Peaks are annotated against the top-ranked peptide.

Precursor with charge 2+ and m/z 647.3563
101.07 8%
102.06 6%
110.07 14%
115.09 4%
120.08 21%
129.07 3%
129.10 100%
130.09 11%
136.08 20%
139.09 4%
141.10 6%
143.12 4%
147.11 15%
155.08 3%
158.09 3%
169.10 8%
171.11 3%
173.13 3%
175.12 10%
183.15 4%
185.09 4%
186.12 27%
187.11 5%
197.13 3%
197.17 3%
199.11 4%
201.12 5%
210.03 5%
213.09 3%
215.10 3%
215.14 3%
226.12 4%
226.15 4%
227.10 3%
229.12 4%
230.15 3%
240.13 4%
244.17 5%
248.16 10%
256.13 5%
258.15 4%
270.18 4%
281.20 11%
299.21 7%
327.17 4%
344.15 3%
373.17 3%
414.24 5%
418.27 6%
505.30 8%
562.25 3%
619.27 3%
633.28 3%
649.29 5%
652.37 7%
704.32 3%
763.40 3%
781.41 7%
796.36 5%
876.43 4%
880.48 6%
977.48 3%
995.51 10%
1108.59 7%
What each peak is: 147.11 [y1 +K], 248.16 [y2 +T], 418.27 [y4 +GL], 505.30 [y5 +S], 652.37 [y6 +F], 781.41 [y7 +Q[+0.9840]], 880.48 [y8 +V], 995.51 [y9 +D], 1108.59 [y10 +L], 186.12 [b2 +GK], 299.21 [b3 +L], 414.24 [b4 +D], 129.10 [y1-H2O], 130.09 [y1-NH3], 230.15 [y2-H2O], 763.40 [y7-H2O], 169.10 [b2-NH3], 281.20 [b3-H2O], 240.13 [int. SGL-H2O], 258.15 [int. SGL], 344.15 [int. DVQ[+0.9840]], 120.08 [imm F]
Plausible peptides: {"GKLDVQ[+0.9840]FSGLTK": "confident"}
Chemical formula: C58H96N14O19
Calculated monoisotopic mass: 1292.6976 Da
Matched intensity: 59%
Bonds covered: 9 of 11
Source protein: Filamin-A (FLNA, P21333)
Location: 905-916
Species: Homo sapiens
Precursor neutral mass: 1292.698 Da
Order taken from the database: G1-K2, G9-L10

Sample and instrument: The sample was sourced from Homo sapiens. The sample: material: peripheral blood mononuclear cells; treatment: inflammatory stimulation plus dexamethasone; extract: nuclear proteins; method: Q Exactive LC-MS/MS. Digested with trypsin. The method of fragmentation was HCD.